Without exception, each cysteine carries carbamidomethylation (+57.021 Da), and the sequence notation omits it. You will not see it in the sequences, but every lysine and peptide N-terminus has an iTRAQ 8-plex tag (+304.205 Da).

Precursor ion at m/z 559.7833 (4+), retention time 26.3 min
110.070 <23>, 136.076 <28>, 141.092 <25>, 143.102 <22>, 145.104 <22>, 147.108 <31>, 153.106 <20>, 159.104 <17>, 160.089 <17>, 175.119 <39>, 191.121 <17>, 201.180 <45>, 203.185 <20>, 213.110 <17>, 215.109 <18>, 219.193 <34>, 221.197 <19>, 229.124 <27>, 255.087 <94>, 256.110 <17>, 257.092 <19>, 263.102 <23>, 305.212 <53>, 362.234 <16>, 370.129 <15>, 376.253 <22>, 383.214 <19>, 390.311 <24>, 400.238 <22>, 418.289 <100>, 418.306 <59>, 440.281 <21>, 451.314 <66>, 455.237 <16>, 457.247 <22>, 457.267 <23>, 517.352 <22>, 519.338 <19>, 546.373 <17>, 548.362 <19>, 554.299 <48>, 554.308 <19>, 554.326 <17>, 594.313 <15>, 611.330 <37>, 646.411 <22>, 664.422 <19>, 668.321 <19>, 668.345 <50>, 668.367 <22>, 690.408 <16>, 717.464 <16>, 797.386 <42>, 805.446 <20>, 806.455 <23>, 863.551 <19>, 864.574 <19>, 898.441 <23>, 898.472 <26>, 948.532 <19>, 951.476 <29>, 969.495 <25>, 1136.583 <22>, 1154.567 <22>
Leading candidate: LQGSDFDSLATEGGPGPQR
Confidence in the match: 0.99
Theoretical neutral mass: 2235.1074 Da
Bond coverage: 12 of 18
Source protein: RRM domain-containing protein (Ahy_A05g024753, A0A445D6I7)
Location: 75-93
Species: Arachis hypogaea
Order not shown by the fragments: Q2-S4, F6-S8, L9-A10, P17-Q18
Interpreted peaks: 175.119 -> y1, 305.212 -> whole tag, 400.238 -> y3, 418.289 -> b1, 457.247 -> y4, 554.308 -> y5, 611.330 -> y6, 668.345 -> y7, 690.408 -> b4, 797.386 -> y8, 805.446 -> b5, 898.441 -> y9, 951.476 -> y10-H2O, 1154.567 -> b8

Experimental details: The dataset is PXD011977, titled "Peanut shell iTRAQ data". Species: Arachis hypogaea. Experimental condition: run type: fraction series; material: shell; extract: high-pH reversed-phase peptide fraction; itraq channels: mixed treatment conditions. The protease used was trypsin. The instrument was TripleTOF 5600.